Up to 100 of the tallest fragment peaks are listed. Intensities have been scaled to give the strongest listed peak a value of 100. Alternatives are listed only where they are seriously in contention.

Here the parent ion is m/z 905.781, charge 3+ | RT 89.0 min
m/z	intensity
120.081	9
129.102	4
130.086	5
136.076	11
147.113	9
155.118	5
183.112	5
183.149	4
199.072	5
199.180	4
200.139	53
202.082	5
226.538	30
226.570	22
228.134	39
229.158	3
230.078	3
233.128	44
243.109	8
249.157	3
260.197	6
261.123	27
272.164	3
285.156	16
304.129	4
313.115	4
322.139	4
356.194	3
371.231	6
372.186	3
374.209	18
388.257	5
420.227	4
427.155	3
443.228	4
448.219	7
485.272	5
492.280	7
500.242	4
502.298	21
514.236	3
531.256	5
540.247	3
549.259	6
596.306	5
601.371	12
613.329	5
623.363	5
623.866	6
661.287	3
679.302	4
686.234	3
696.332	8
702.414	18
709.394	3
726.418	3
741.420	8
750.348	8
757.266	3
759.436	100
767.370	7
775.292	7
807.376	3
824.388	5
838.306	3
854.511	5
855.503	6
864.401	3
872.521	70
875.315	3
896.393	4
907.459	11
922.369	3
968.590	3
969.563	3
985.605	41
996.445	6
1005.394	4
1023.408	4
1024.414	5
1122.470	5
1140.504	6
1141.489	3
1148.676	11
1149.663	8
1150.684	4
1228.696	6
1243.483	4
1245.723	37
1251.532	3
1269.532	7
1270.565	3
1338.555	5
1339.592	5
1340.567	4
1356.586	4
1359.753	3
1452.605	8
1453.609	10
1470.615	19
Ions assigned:
y1	147.113
y2	260.197
y3	388.257
y4	502.298
y5	601.371
y6	702.414
y7	759.436
y8	872.521
y9	985.605
y10	1148.676
y11	1245.723
y11 2+	623.363
y12	1359.753
b2	228.134
b3	285.156
b4	448.219
b5	549.259
b6	696.332
b7	767.370
b8	824.388
b10	996.445
b12	1140.504
b13	1269.532
b14	1356.586
b15	1470.615
y1-H2O	129.102
y1-NH3	130.086
y3-NH3	371.231
y4-NH3	485.272
y7-H2O	741.420
y8-H2O	854.511
y8-NH3	855.503
y9-NH3	968.590
y11-NH3	1228.696
b5-H2O	531.256
b6-NH3	679.302
b7-NH3	750.348
b8-NH3	807.376
b9-NH3	864.401
b12-H2O	1122.470
b13-H2O	1251.532
b14-H2O	1338.555
b15-H2O	1452.605
b15-NH3	1453.609
a2	200.139
a4	420.227
internal-SN	202.082
internal-GGD	230.078
internal-PY-CO	233.128
internal-NQ	243.109
internal-PY	261.123
internal-GYT-H2O	304.129
internal-GYT	322.139
internal-NQL	356.194
internal-GTVN	372.186
internal-PYL	374.209
internal-TVNQ	443.228
imm F	120.081
imm Y	136.076
y11 2+ 13C	623.866
Peptide call: NIGYTFAGGDGSESNPYLIGTVNQLK 99%
Elemental formula: C120H183N31O41
Matched intensity: 79%
Bonds covered: 22 of 25
Precursor neutral mass: 2714.321 Da
Specificity: one end was not made by the enzyme
Order taken from the database: N1-I2, G9-D10, G11-S12

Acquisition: Sample organism: Fervidobacterium changbaicum. The sample: strain: CBS-1; genome: CP026721. Proteolytic enzyme: trypsin. Acquisition was done on Orbitrap Exploris 480.